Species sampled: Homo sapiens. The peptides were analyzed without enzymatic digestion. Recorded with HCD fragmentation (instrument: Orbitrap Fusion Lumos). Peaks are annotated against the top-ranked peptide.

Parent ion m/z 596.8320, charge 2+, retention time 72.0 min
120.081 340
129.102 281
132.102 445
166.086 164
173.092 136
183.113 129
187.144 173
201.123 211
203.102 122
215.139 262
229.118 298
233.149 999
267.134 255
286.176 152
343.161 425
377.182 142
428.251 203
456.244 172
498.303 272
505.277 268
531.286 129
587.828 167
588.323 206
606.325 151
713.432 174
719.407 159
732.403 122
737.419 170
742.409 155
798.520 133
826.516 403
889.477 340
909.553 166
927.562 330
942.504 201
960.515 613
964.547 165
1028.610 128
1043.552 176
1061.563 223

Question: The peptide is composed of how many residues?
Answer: Peptide length = 11 residues.

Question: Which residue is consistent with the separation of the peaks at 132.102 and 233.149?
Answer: A gap of 101.047 fits threonine (T), residue mass 101.048.

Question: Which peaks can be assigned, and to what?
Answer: 233.15 -> y2 | 960.52 -> b9 | 132.10 -> y1 | 343.16 -> b3 | 889.48 -> b8 | 120.08 -> F immonium | 229.12 -> b2 | 215.14 -> y2-18 | 1061.56 -> b10 | 201.12 -> a2 | 588.32 -> p-17^2+ | 428.25 -> a4 | 942.50 -> b9-18 | 1043.55 -> b10-18 | 456.24 -> b4 | 737.42 -> y7 | 587.83 -> p-18^2+ | 964.55 -> y9 | 719.41 -> y7-18 | 742.41 -> b7 | 286.18 -> y3-18 | 377.18 -> internal-GTFA | 173.09 -> internal-AT | 531.29 -> b10^2+

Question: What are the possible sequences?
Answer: LDNLKGTFATL
Probability correct: 0.99
Competing matches: none found
Likely co-fragmented peptide: ITLRQTITTF [z=2] - 166.09 -> y1 | 267.13 -> y2 | 713.43 -> b6 | 826.52 -> b7 | 927.56 -> b8 | 1028.61 -> b9